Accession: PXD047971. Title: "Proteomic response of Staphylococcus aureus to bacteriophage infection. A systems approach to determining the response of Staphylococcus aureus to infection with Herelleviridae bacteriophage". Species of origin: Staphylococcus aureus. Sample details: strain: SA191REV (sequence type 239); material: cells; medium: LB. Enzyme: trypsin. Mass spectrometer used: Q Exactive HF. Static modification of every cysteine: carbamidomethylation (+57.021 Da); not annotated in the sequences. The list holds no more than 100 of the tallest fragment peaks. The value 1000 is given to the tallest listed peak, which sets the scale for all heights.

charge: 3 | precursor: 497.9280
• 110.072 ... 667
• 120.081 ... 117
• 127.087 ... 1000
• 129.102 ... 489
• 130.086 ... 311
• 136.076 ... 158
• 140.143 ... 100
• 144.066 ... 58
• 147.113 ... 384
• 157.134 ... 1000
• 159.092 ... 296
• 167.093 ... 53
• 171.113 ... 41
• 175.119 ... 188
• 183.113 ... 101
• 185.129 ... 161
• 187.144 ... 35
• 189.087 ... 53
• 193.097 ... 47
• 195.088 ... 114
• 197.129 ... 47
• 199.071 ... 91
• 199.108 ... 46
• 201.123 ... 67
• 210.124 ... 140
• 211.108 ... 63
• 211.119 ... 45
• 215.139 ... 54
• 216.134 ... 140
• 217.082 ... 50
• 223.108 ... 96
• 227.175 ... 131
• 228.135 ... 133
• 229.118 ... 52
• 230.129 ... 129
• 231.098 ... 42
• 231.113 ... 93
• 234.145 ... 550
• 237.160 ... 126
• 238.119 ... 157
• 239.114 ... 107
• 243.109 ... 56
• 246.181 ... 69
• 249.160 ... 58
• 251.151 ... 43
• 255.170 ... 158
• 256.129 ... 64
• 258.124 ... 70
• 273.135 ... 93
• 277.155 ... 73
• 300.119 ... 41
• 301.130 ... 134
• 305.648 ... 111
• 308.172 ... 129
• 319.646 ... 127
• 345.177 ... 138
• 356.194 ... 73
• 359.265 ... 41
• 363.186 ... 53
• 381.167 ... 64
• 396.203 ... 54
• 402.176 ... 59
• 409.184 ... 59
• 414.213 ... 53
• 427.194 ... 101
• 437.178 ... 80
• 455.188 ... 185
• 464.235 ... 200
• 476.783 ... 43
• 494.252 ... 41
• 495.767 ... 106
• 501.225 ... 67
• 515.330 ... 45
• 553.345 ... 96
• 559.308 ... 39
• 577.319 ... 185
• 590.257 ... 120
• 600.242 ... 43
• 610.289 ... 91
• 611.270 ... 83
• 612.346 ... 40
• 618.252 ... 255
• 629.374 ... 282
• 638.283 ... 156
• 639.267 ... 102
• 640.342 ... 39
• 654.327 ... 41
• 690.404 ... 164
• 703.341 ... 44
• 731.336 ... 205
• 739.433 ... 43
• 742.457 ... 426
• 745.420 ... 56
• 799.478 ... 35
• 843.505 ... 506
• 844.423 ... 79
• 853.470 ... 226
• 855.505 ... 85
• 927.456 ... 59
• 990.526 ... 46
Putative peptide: ALDTTHYILTESK
Estimated probability: 99%
PTMs: none
Molecular formula: C66H106N16O23
Matched intensity: 38%
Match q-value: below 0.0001
Fragment ions:
157.134 → a(2)
110.072 → imm(H)
234.145 → y(2)
129.102 → y(1)-H2O
147.113 → y(1)
130.086 → y(1)-NH3
853.470 → y(7)
464.235 → y(4)
577.319 → y(5)
455.188 → internal DTTH
690.404 → y(6)
185.129 → b(2)
136.076 → imm(Y)
216.134 → y(2)-H2O
345.177 → y(3)-H2O
495.767 → y(8)^2
402.176 → internal THY
414.213 → internal HYI
363.186 → y(3)
990.526 → y(8)
654.327 → y(11)^2
559.308 → y(5)-H2O